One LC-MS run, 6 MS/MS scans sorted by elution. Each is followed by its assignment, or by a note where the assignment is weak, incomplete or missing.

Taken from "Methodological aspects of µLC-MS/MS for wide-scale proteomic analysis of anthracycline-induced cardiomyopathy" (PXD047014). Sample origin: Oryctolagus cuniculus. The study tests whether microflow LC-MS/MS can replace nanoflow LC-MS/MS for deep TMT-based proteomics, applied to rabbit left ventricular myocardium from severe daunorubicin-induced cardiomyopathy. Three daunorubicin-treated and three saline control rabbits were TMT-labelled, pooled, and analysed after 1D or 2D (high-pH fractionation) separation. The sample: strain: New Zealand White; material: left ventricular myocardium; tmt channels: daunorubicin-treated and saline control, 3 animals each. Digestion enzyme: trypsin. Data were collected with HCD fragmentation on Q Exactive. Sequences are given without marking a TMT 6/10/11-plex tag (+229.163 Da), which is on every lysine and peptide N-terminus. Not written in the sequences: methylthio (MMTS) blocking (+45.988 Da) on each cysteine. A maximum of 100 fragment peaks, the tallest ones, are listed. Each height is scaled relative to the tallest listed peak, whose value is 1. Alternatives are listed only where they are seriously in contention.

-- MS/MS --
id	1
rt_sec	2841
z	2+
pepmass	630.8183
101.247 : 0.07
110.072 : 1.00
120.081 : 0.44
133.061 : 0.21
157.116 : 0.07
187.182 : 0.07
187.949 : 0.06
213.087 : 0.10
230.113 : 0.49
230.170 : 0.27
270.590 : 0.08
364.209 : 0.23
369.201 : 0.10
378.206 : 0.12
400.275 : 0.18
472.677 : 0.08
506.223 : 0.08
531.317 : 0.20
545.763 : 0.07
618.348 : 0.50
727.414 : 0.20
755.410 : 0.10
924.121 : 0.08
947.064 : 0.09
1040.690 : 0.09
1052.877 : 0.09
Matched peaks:
mz,ion
133.061,y1 +N
230.113,y2 +P
506.223,y4 +FE
400.275,b2 +VA
531.317,b3 +M
618.348,b4 +S
755.410,b5 +H
378.206,b5++
213.087,y2-NH3
369.201,b5-H2O++
727.414,a5
110.072,imm. H
120.081,imm. F
230.170,tag ion
Leading candidate: VAMSHFEPN
Match probability: 0.99
Formula: C53[13C]4H86N13[15N]O16S | Bond coverage: 6 of 8

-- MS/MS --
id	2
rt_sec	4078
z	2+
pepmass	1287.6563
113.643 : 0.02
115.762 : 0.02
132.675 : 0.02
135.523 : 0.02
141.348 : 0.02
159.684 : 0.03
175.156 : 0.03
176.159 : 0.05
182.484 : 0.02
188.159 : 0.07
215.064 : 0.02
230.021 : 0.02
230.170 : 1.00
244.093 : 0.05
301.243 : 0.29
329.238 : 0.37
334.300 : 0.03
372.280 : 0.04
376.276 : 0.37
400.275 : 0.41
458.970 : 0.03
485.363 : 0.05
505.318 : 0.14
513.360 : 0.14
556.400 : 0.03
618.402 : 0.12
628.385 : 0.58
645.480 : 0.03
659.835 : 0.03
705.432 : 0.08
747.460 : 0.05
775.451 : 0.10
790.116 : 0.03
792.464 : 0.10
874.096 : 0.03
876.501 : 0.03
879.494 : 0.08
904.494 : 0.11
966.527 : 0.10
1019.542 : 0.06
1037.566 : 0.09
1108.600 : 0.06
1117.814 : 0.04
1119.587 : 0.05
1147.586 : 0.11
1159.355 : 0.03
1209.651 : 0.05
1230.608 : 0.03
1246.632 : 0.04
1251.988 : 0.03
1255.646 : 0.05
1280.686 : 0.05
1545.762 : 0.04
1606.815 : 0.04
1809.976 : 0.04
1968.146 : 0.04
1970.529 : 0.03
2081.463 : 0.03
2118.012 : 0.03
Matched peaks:
mz,ion
376.276,y1 +K
505.318,y2 +E
618.402,y3 +L
705.432,y4 +S
792.464,y5 +S
879.494,y6 +S
966.527,y7 +S
1037.566,y8 +A
1108.600,y9 +A
1209.651,y10 +T
1280.686,y11 +A
329.238,b1 +V
400.275,b2 +A
513.360,b3 +L
628.385,b4 +D
775.451,b5 +F
904.494,b6 +E
1147.586,b8 +NE
1606.815,y14-CH4SO
301.243,a1
372.280,a2
485.363,a3
747.460,a5
876.501,a6
1119.587,a8
1255.646,prec-CH4SO++
244.093,int(EN)
230.170,tag ion
Leading candidate: VALDFENEM[+15.9949]ATAASSSSLEK
Match probability: 0.99
Formula: C104[13C]8H182N24[15N]2O40S | Bond coverage: 18 of 19

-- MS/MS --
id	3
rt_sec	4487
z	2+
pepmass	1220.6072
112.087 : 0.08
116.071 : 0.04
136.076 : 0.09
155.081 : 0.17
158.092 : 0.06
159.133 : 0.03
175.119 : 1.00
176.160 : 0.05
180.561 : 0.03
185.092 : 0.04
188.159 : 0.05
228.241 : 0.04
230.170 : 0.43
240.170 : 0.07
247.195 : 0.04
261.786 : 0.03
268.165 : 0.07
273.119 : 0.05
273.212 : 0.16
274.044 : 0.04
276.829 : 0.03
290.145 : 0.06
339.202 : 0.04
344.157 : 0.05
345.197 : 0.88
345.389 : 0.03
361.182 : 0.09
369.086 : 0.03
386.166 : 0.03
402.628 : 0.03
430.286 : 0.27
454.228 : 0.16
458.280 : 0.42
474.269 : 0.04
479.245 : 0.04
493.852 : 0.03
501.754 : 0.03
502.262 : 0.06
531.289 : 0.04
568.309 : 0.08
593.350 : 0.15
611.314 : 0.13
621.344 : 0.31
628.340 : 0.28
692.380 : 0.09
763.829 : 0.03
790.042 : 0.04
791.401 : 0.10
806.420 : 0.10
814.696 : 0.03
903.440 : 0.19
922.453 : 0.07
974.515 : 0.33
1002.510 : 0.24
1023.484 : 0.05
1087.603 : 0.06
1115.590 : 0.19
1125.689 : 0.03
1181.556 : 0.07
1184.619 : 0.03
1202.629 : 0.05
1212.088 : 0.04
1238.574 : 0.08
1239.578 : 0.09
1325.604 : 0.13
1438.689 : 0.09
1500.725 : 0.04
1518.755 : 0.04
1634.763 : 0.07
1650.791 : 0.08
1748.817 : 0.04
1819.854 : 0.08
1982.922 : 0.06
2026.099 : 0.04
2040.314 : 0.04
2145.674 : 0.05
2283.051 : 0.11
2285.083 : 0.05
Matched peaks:
mz,ion
175.119,y1 +R
290.145,y2 +D
361.182,y3 +A
474.269,y4 +I
531.289,y5 +G
628.340,y6 +P
791.401,y7 +Y
922.453,y8 +M
1023.484,y9 +T
1181.556,y11 +GT
1238.574,y12 +G
1325.604,y13 +S
1438.689,y14 +L
1634.763,y16 +N[-17.0265]V
1748.817,y17 +N
1819.854,y18 +A
1982.922,y19 +Y
345.197,b1 +D
458.280,b2 +L
621.344,b3 +Y
692.380,b4 +A
806.420,b5 +N
903.440,b6 +N[-17.0265]
1002.510,b7 +V
1115.590,b8 +L
1202.629,b9 +S
1518.755,b13
158.092,y1-NH3
273.119,y2-NH3
344.157,y3-NH3
611.314,y6-NH3
1184.619,b9-H2O
1500.725,b13-H2O
430.286,a2
593.350,a3
974.515,a7
1212.088,prec-NH3++
155.081,int(PG)
268.165,int(PGI)
339.202,int(PGIA)
454.228,int(PGIAD)
112.087,imm. R-NH3
136.076,imm. Y
230.170,tag ion
1239.578,y12 isotope
Leading candidate: DLYANN[-17.0265]VLSGGTTMYPGIADR
Match probability: 0.75
Other possibilities: something unlisted (0.25)

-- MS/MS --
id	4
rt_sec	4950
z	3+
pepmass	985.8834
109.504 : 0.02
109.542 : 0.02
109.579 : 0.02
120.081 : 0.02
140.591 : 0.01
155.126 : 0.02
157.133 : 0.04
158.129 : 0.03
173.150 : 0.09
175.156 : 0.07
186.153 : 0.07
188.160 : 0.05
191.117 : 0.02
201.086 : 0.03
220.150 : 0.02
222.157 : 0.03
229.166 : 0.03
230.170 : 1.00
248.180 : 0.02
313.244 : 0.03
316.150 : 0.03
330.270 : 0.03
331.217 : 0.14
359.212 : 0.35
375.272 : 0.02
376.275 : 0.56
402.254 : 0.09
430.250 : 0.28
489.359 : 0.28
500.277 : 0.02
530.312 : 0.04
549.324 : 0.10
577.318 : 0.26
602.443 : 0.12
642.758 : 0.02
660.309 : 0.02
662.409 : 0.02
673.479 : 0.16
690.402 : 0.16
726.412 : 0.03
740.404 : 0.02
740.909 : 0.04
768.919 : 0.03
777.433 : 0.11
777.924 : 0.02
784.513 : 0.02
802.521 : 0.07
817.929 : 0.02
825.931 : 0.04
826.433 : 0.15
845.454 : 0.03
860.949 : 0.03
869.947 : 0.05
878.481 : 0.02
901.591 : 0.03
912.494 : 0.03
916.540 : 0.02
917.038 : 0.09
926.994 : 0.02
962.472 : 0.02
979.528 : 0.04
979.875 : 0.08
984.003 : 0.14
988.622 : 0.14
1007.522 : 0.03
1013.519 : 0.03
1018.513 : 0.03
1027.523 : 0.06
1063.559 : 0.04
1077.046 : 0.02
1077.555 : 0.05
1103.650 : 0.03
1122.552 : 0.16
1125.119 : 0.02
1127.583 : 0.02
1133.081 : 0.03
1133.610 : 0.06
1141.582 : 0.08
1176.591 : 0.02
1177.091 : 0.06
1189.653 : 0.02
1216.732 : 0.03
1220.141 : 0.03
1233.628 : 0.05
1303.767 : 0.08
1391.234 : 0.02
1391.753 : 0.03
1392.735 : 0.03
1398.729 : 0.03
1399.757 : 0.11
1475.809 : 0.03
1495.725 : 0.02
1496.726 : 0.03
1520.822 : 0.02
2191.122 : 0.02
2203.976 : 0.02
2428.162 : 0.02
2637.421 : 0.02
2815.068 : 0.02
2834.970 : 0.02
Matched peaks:
mz,ion
376.275,y1 +K
489.359,y2 +I
602.443,y3 +L
673.479,y4 +A
802.521,y5 +E
901.591,y6 +V
988.622,y7 +S
1103.650,y8 +D
1216.732,y9 +L
1303.767,y10 +S
1475.809,y12 +GD
917.038,y13++ +K
1189.653,y18++
359.212,b1 +E
430.250,b2 +A
577.318,b3 +F
690.402,b4 +L
777.433,b5 +S
878.481,b6 +T
1007.522,b7 +E
1122.552,b8 +D
740.404,b9++ +K
768.919,b10++ +G
826.433,b11++ +D
869.947,b12++ +S
984.003,b14++ +LD
1027.523,b15++ +S
1077.046,b16++ +V
1141.582,b17++ +E
1177.091,b18++ +A
1233.628,b19++ +L
784.513,y5-H2O
860.949,b12-H2O++
1018.513,b15-H2O++
331.217,a1
402.254,a2
549.324,a3
662.409,a4
979.528,a7
979.875,prec-NH3+++
201.086,int(EA)
316.150,int(DSL)
530.312,int(DKG)
120.081,imm. F
230.170,tag ion
740.909,b9++ isotope
1077.555,b16++ isotope
Leading candidate: EAFLSTEDKGDSLDSVEALIK selected as M+1
Match probability: 0.99
Formula: C122[13C]12H219N26[15N]3O44 | Bond coverage: 20 of 20

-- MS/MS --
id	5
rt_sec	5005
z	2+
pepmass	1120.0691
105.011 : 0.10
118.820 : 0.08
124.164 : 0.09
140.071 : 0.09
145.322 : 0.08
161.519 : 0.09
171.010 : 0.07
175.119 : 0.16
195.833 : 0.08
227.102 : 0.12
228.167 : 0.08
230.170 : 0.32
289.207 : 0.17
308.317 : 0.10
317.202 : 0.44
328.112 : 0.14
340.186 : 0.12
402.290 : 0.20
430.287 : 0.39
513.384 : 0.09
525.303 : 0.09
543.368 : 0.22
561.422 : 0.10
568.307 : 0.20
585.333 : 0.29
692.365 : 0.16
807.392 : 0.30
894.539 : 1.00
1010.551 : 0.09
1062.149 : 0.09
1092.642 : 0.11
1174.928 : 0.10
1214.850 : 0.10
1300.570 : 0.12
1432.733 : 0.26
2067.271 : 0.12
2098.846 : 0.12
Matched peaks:
mz,ion
175.119,y1 +R
585.333,y5
894.539,y8 +PLV
1432.733,y13
317.202,b1 +S
430.287,b2 +L
543.368,b3 +L
692.365,b4 +C
807.392,b5 +D
568.307,y5-NH3
289.207,a1
402.290,a2
227.102,int(PE)
328.112,int(PDD)
340.186,int(PEI)
230.170,tag ion
Leading candidate: SLLCDPNPDDPLVPEIAR
Match probability: 0.90
Formula: C94[13C]4H160N23[15N]O31S2 | Bond coverage: 8 of 17

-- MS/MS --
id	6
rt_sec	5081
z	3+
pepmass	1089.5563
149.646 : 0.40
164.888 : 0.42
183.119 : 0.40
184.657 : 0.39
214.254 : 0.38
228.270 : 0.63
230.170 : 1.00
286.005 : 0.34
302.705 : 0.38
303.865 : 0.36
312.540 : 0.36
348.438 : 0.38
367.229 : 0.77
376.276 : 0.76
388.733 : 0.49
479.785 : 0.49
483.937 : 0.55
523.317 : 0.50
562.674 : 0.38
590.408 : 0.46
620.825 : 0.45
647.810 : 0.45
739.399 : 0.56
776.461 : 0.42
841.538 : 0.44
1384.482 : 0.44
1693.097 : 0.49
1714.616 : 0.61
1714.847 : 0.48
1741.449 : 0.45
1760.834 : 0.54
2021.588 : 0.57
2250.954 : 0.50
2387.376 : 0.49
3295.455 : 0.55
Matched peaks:
mz,ion
376.276,y1 +K
590.408,y3 +TI
739.399,y4 +C
367.229,b1 +H
523.317,b3 +VG
776.461,b6 +PGV
388.733,b6++
479.785,b8-H2O++
230.170,tag ion
Leading candidate: HVGPGVLSMANAGPNTN[+0.9840]GSQFFICTIK selected as M+1
Match probability: 0.35
Other possibilities: HVGPGVLSMANAGPN[+0.9840]TNGSQFFICTIK selected as M+1 (0.10); HVGPGVLSMAN[+0.9840]AGPNTNGSQFFICTIK selected as M+1 (0.10); something unlisted (0.45)